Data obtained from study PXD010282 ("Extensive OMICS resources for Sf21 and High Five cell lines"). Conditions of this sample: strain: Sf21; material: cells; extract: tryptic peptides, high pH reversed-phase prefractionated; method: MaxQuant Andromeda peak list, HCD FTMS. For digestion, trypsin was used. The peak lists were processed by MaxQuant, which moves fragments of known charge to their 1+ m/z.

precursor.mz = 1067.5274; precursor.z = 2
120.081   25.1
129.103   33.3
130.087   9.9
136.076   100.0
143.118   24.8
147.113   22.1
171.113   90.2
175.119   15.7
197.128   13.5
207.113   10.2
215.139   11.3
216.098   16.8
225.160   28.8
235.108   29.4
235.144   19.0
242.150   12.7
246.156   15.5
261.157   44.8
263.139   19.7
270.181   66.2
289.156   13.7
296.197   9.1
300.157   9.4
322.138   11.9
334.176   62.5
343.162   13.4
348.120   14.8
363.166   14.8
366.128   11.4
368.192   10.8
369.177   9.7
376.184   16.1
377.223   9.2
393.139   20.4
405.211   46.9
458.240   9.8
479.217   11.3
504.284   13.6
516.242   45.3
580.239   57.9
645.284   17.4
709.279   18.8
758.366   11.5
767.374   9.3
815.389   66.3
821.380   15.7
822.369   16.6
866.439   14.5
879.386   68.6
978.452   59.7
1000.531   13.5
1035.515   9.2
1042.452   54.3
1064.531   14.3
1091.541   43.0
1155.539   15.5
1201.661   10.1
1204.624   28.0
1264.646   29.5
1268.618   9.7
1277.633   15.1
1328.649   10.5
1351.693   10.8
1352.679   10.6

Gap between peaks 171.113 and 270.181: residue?
The residue mass of valine (V) is 99.068, which matches the gap of 99.068.

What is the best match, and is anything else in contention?
VAVYASQFLLYGLEGM[+15.9949]DNK (almost certain, 99%)

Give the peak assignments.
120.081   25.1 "imm(F)"
129.103   33.3 "y1-H2O"
130.087   9.9 "y1-NH3"
136.076   100.0 "imm(Y)"
143.118   24.8 "a2"
147.113   22.1 "y1"
171.113   90.2 "b2"
175.119   15.7 "?"
197.128   13.5 "?"
207.113   10.2 "int(YA-CO)"
215.139   11.3 "?"
216.098   16.8 "int(SQ)"
225.160   28.8 "?"
235.108   29.4 "int(YA)"
235.144   19.0 "int(VY-CO)"
242.150   12.7 "?"
246.156   15.5 "?"
261.157   44.8 "y2"
263.139   19.7 "int(VY)"
270.181   66.2 "b3"
289.156   13.7 "?"
296.197   9.1 "?"
300.157   9.4 "int(GLE)"
322.138   11.9 "int(YAS)"
334.176   62.5 "int(AVY)"
343.162   13.4 "?"
348.120   14.8 "?"
363.166   14.8 "int(SQF)"
366.128   11.4 "?"
368.192   10.8 "?"
369.177   9.7 "?"
376.184   16.1 "y3"
377.223   9.2 "?"
393.139   20.4 "?"
405.211   46.9 "int(AVYA)"
458.240   9.8 "?"
479.217   11.3 "?"
504.284   13.6 "b5"
516.242   45.3 "y5-CH4SO"
580.239   57.9 "y5"
645.284   17.4 "y6-CH4SO"
709.279   18.8 "y6"
758.366   11.5 "y7-CH4SO"
767.374   9.3 "?"
815.389   66.3 "y8-CH4SO"
821.380   15.7 "?"
822.369   16.6 "y7"
866.439   14.5 "b8"
879.386   68.6 "y8"
978.452   59.7 "y9-CH4SO"
1000.531   13.5 "?"
1035.515   9.2 "?"
1042.452   54.3 "y9"
1064.531   14.3 "?"
1091.541   43.0 "y10-CH4SO"
1155.539   15.5 "y10"
1201.661   10.1 "?"
1204.624   28.0 "y11-CH4SO"
1264.646   29.5 "?"
1268.618   9.7 "y11"
1277.633   15.1 "?"
1328.649   10.5 "?"
1351.693   10.8 "y12-CH4SO"
1352.679   10.6 "y12-CH4SO iso1"

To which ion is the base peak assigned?
The peak at m/z 136.076 is the ion imm(Y), which here means the immonium ion of tyrosine.